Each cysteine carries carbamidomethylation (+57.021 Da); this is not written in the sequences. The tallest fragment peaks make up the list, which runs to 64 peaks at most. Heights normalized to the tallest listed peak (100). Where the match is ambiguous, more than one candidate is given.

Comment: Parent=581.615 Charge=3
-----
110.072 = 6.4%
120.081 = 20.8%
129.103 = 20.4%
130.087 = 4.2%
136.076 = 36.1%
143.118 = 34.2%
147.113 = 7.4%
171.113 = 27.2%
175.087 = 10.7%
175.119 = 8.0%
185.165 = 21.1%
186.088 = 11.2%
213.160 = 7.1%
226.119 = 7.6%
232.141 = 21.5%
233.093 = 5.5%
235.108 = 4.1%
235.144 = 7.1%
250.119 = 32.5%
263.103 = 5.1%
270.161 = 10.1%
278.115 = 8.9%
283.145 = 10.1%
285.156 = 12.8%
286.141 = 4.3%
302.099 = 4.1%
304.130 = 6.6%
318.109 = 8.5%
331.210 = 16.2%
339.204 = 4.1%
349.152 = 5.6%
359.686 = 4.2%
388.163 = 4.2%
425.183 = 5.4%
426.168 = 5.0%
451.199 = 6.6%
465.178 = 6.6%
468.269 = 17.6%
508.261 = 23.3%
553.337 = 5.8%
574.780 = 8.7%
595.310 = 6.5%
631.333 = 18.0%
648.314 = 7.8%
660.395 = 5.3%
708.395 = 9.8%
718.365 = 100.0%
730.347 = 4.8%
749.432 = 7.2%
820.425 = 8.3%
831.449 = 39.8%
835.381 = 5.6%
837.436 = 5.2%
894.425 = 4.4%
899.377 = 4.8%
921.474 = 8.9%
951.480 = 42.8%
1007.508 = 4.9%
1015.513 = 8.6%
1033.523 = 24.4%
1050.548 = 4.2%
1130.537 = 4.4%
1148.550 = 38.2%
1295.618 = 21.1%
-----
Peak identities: no assignments
Peptide candidates: no reliable match

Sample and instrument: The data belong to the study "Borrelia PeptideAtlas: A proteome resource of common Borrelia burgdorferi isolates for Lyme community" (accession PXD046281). The specimen is from Borreliella burgdorferi. The sample: run type: fraction series; strain: B31-5A4; extract: total proteome, high pH reversed-phase fractionation; fraction: fraction 14.